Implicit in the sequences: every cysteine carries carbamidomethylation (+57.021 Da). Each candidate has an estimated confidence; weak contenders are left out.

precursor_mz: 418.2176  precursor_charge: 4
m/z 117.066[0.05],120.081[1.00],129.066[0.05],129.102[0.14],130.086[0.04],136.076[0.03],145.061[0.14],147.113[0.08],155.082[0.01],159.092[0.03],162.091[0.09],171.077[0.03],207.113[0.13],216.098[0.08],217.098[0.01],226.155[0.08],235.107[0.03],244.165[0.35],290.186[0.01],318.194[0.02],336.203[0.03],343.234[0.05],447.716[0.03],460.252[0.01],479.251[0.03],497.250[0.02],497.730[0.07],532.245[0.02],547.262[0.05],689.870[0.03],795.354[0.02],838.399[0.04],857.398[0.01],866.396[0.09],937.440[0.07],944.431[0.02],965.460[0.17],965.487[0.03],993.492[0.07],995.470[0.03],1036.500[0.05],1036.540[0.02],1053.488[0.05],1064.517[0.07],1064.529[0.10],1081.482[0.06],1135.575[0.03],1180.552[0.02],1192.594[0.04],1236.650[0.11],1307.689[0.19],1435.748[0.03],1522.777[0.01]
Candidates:
- FSGAAGDRMPTHVVPK, probability 0.99
PTMs: none; Elemental formula: C73H116N22O21S; Explained intensity: 66%; Cleavages seen: 9 of 15; Organism: Nematostella vectensis; Precursor neutral mass: 1668.841 Da; Residues the ladder does not order: G6-T11, H12-V13
Assigned peaks:
m/z 117.066[0.05] (internal SG-CO),120.081[1.00] (imm(F)),129.066[0.05] (internal GA),129.102[0.14] (y1-H2O),130.086[0.04] (y1-NH3),136.076[0.03] (?),145.061[0.14] (internal SG),147.113[0.08] (y1),155.082[0.01] (?),159.092[0.03] (?),162.091[0.09] (?),171.077[0.03] (?),207.113[0.13] (a2),216.098[0.08] (internal SGA),217.098[0.01] (b2-H2O),226.155[0.08] (y2-H2O),235.107[0.03] (b2),244.165[0.35] (y2),290.186[0.01] (y5^2+),318.194[0.02] (?),336.203[0.03] (internal HVV),343.234[0.05] (y3),447.716[0.03] (?),460.252[0.01] (y13^3+),479.251[0.03] (y14^3+),497.250[0.02] (?),497.730[0.07] (?),532.245[0.02] (?),547.262[0.05] (?),689.870[0.03] (y13^2+),795.354[0.02] (?),838.399[0.04] (?),857.398[0.01] (?),866.396[0.09] (?),937.440[0.07] (?),944.431[0.02] (?),965.460[0.17] (?),965.487[0.03] (?),993.492[0.07] (?),995.470[0.03] (?),1036.500[0.05] (?),1036.540[0.02] (?),1053.488[0.05] (?),1064.517[0.07] (?),1064.529[0.10] (?),1081.482[0.06] (?),1135.575[0.03] (?),1180.552[0.02] (?),1192.594[0.04] (?),1236.650[0.11] (y11),1307.689[0.19] (y12),1435.748[0.03] (y14),1522.777[0.01] (y15)

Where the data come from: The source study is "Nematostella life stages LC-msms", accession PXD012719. The analysed material came from Nematostella vectensis. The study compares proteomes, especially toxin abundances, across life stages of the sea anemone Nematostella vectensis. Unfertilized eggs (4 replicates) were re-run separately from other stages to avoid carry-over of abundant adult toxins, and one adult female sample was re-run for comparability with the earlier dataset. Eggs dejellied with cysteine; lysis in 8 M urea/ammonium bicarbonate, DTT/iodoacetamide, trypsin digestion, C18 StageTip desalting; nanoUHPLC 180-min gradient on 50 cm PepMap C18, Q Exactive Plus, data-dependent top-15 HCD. The sample was digested using trypsin. Where isotope peaks gave a fragment's charge, it was converted to its singly charged m/z.